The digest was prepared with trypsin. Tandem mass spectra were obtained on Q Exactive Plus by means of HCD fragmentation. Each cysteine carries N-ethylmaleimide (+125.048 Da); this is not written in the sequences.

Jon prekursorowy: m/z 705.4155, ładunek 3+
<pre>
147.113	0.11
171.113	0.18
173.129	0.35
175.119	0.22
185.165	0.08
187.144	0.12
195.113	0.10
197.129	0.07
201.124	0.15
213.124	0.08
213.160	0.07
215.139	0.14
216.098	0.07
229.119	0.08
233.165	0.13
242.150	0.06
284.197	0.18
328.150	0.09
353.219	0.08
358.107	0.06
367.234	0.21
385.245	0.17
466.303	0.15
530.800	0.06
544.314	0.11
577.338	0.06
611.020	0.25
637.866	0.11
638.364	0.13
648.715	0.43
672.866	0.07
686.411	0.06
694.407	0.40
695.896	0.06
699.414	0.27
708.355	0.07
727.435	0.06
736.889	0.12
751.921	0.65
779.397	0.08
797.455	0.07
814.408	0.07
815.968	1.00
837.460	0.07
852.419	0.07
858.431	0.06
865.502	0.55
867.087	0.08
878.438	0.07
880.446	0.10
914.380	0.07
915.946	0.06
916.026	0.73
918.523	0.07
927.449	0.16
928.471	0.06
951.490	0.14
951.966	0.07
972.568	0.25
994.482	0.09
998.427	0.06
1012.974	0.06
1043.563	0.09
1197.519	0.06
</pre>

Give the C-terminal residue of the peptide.
That is arginine (R).

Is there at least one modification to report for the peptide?
No, none.

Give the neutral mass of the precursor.
2113.225 Da, where the mass equals 3 times (m/z − 1.00728).

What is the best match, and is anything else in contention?
GLLTVKDITIPLRQEYVR
Estimated probability: 99%
Next best: none close

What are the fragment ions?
[(815.968, "y13^2"), (916.026, "y15^2"), (751.921, "y12^2"), (865.502, "y14^2"), (648.715, "y16^3"), (694.407, "y11^2"), (173.129, "internal TV-28"), (699.414, "prec-18^3"), (611.020, "y15^3"), (972.568, "y16^2"), (175.119, "y1"), (367.234, "b4-18"), (284.197, "b3"), (171.113, "b2"), (385.245, "b4"), (466.303, "b5-18"), (201.124, "internal TV"), (215.139, "internal LT"), (638.364, "y10^2 13C"), (187.144, "internal LT-28"), (637.866, "y10^2"), (1043.563, "y8-17"), (229.119, "internal DI"), (197.129, "internal LT-18"), (530.800, "y8^2"), (686.411, "y17^3"), (727.435, "b7")]